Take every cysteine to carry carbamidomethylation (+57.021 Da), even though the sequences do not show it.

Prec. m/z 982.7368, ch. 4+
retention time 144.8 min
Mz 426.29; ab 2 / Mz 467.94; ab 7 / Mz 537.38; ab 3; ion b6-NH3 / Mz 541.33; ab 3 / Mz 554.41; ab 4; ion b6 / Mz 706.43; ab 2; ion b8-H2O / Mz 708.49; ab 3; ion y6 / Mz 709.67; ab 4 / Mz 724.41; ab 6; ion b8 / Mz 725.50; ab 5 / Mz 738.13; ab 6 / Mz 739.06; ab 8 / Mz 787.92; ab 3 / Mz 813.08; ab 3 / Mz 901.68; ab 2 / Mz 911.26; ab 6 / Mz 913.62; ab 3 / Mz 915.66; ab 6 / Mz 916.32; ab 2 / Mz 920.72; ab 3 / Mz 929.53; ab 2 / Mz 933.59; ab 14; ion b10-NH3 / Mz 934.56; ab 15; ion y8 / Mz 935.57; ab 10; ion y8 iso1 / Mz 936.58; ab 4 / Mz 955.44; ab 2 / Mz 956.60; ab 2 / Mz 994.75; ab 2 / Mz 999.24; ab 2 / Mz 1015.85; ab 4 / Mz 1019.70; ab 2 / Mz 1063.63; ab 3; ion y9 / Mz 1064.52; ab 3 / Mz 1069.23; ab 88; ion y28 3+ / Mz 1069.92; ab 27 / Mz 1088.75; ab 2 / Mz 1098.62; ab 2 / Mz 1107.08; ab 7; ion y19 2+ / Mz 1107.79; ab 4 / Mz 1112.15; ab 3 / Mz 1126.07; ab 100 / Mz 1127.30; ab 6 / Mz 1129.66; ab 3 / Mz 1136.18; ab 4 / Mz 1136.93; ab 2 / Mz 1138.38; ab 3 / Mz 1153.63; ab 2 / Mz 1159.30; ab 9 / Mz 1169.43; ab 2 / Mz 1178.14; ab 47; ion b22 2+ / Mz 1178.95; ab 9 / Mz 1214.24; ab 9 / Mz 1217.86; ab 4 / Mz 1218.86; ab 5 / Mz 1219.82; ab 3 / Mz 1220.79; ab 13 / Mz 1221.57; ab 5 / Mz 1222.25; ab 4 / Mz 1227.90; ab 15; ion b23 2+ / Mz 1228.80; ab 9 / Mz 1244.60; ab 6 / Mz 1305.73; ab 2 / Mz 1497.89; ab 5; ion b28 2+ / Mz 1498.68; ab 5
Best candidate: VVAQGVGIPEDSIFTMADRGECVPGEQEPEPILIPR plus a sodium ion in place of a proton (+21.982 Da), site not determined
Posterior probability: 40%
Also possible: other 60%
Observed mass: 3926.918 Da

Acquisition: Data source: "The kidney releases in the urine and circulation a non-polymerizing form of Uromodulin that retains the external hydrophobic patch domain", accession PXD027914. The sample analysed here came from Homo sapiens. Conditions of this sample: method: Orbitrap Fusion Lumos, trypsin digest, CID. Cleaved with trypsin. Precursor fragmentation: CID. MS2 resolution: low (0.5 m/z tolerance).